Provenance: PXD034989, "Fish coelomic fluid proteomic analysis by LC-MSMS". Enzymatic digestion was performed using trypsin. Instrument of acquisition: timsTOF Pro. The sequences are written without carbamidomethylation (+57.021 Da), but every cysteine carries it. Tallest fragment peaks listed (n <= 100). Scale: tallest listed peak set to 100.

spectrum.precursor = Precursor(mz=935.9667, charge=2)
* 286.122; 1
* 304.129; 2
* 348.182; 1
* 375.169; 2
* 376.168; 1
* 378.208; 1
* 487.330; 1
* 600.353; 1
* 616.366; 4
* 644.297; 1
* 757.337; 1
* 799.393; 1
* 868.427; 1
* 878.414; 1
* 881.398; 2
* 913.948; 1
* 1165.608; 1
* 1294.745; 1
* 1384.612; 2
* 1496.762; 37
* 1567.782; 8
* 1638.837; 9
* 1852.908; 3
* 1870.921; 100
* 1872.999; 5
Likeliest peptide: TMAAPYAEEYKEQLVK, probable, 90%
Mods: none
Elemental formula: C84H131N19O27S
Intensity explained: 84%
Explained peaks: 286.122: b3-H2O, 304.129: b3, 375.169: b4, 616.366: y5, 1165.608: y9, 1384.612: b12, 1496.762: y12, 1638.837: y14, 1870.921: precursor